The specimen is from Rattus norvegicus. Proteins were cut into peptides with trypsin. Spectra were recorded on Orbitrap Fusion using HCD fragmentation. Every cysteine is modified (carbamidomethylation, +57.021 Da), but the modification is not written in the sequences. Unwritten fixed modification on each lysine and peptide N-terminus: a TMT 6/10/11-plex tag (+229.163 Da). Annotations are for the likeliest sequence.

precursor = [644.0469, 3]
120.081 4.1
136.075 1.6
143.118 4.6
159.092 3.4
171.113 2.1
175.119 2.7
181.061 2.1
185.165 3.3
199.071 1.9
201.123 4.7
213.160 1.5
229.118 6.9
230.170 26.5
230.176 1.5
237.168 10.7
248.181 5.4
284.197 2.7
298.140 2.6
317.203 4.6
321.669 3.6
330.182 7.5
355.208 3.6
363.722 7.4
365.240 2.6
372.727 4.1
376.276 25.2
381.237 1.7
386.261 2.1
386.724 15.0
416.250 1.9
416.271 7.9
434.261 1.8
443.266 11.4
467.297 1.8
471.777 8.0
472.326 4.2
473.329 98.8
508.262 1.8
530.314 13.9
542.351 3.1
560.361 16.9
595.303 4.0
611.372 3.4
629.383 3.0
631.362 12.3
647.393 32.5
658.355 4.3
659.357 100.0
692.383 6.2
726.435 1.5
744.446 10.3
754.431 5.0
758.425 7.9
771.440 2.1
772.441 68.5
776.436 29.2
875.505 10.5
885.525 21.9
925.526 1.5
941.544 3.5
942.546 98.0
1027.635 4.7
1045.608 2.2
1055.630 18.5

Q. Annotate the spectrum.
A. y1 +K 376.276, y2 +P 473.329, y2(2+) 237.168, y3 +S 560.361, y4 +S 647.393, y5 +E 776.436, y6 +V 875.505, y8 +GL 1045.608, b1 +S 317.203, b2 +V 416.271, b3 +N 530.314, b4 +E 659.357, b5 +I 772.441, b6 +L 885.525, b7 +G 942.546, b8 +L 1055.630, y3-H2O 542.351, y4-H2O 629.383, y5-H2O 758.425, b5-H2O 754.431, b7-NH3 925.526, a4 631.362, a5 744.446, a8 1027.635, int(LG-CO) 143.118, int(LG) 171.113, int(LV-CO) 185.165, int(VE-CO) 201.123, int(LV) 213.160, int(VE) 229.118, int(ILG) 284.197, cleaved tag 230.170

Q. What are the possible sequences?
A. SVNEILGLVESSPK (99%)

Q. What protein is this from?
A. Caspase activity and apoptosis inhibitor 1 (Caap1, G3V6Y7), residues 298 to 311.

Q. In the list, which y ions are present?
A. y1, y2, y3, y4, y5, y6 and y8.